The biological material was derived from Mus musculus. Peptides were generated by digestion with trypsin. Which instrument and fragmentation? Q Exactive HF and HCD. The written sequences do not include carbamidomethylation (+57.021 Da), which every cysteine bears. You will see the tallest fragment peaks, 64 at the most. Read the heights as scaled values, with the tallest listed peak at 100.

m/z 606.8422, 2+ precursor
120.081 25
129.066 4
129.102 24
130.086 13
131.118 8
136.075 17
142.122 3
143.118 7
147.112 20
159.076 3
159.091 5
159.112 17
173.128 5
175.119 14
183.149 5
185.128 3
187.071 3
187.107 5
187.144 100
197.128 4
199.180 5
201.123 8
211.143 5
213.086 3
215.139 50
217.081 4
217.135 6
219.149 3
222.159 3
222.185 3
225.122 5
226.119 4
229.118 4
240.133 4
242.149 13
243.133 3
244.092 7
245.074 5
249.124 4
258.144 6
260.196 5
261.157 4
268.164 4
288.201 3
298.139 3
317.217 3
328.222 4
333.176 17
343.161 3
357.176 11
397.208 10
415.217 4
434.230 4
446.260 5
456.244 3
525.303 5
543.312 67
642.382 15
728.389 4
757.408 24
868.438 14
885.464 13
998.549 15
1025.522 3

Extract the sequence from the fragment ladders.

The precursor has m/z 606.8422 and charge 2+, which gives a neutral mass of 1211.670 Da.

Reading the y ions from the C-terminus, with water plus a proton (19.018) as the start:
y1 147.112: +128.094 = K
y ion 333.176: +186.064 = possibly W, or A + D, or E + G (order not shown)
y ion 446.260: +113.084 = L/I
y ion 543.312: +97.052 = P
y ion 642.382: +99.070 = V
y ion 757.408: +115.026 = D
y ion 885.464: +128.056 = Q
y ion 998.549: +113.085 = L/I
Final y -> MH+: 214.13 = possibly L/I + T (order not shown)

Here is the b series, read from the N-terminus and starting from a proton (1.007):
b2 215.139: +214.132 = possibly L/I + T (order not shown)
b3 328.222: +113.083 = L/I

So far the sequence reads {214.132}LQDVPL{186.064}K, with masses in place of the unread parts. Read L as L or I.

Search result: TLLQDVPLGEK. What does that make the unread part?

214.132 Da is TL, whose residues add up to 214.132.
186.064 Da is GE, whose residues add up to 186.064.
Its calculated mass is 1211.676 Da, and the precursor gives 1211.670.

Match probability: 0.99
Interpreted peaks:
147.112  y1
333.176  y3
446.260  y4
543.312  y5
642.382  y6
757.408  y7
885.464  y8
998.549  y9
215.139  b2
328.222  b3
129.102  y1-H2O
130.086  y1-NH3
258.144  y2-H2O
525.303  y5-H2O
868.438  y8-NH3
434.230  y8-H2O^2+
197.128  b2-H2O
187.144  a2
159.076  GE-CO internal
183.149  PL-CO internal
187.071  GE internal
211.143  PL internal
242.149  LQ internal
244.092  QD internal
268.164  PLG internal
343.161  QDV internal
357.176  LQD internal
397.208  PLGE internal
456.244  LQDV internal